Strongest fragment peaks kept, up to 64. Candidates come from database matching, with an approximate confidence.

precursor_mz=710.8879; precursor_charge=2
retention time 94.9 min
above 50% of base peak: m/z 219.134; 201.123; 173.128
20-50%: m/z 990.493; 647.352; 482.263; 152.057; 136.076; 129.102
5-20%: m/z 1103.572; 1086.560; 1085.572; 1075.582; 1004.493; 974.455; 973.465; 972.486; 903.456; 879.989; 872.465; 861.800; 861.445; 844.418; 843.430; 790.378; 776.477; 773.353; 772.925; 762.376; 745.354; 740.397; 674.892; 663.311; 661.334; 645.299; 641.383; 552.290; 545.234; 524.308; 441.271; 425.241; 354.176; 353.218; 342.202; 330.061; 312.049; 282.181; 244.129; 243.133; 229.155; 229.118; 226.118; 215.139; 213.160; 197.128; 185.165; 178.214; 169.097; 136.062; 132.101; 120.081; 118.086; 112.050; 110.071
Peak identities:
mz,ion
118.086,y1
136.076,imm(Y)
173.128,a2
185.165,internal LV-CO
201.123,b2
213.160,internal LV
215.139,internal EL-CO
219.134,y2
229.118,internal VE
243.133,internal EL
342.202,internal VEL
441.271,internal VVEL
641.383,y6-H2O
645.299,b7-H2O
663.311,b7
745.354,b8-NH3
762.376,b8
843.430,b9-H2O
844.418,b9-NH3
861.445,b9
972.486,b10-H2O
973.465,b10-NH3
990.493,b10
1075.582,a11
1085.572,b11-H2O
1103.572,b11
Matches: {"SLYGGNAVVELVTV": "99%"}
PTMs: none
Precursor error: +0.2 ppm
Explained intensity: 55%
Backbone bonds with an ion: 8 of 13
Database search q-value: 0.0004
Observed mass: 1419.761 Da
Order taken from the database: S1-L2, Y3-A7

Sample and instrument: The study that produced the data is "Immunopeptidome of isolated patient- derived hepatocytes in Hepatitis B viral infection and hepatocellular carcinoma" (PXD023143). The sample derives from Homo sapiens. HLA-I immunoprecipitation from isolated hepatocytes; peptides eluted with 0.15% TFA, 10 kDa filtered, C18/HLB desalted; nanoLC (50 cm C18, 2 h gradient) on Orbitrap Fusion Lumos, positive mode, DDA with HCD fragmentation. Conditions of this sample: extract: HLA-I bound peptides (immunoprecipitation). Peptides analyzed as is, no protease digest. Run on Orbitrap Fusion Lumos, fragmented with HCD.